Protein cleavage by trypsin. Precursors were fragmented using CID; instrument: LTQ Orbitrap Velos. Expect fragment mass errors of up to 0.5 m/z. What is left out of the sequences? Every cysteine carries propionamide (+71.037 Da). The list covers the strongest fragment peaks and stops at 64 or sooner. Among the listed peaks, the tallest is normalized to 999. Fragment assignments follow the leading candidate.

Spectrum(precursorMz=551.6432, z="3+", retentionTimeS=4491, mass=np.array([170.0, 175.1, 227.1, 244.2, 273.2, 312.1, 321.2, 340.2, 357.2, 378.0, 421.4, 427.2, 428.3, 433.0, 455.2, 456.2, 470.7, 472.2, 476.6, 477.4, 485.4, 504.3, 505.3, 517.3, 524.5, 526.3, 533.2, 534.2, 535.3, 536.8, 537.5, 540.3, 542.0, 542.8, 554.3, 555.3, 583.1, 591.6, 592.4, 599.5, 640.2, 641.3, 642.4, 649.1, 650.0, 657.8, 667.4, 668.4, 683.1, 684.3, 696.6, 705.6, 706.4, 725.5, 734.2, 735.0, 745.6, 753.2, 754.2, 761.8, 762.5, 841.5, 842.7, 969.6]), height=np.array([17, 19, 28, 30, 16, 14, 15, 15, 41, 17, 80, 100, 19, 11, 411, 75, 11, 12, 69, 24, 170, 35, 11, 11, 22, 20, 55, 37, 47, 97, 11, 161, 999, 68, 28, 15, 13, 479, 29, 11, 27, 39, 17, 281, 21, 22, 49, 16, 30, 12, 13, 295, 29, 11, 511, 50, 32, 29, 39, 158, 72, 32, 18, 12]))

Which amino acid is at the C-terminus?
Lysine [K].

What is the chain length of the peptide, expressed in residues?
It contains 14 residues.

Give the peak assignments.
[(504.3, "y4+"), (641.3, "y5+ +H"), (841.5, "y7+ +SL"), (421.4, "y7++"), (485.4, "y8++ +Q"), (542.0, "y9++ +L"), (591.6, "y10++ +V"), (705.6, "y12++ +LD"), (734.2, "y13++ +G"), (244.2, "b2+ +WG"), (427.2, "y11-H2O+++"), (649.1, "y11++ or b11++"), (505.3, "y4+ 13C"), (642.4, "y5+ 13C"), (842.7, "y7+ 13C")]

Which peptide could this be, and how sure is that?
WGLDVLQSLHFPLK
P(correct): 0.99
Could also be: -

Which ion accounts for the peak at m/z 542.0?
The signal at m/z 542.0 is annotated y9++: the last 9 residues (LQSLHFPLK), charge 2+.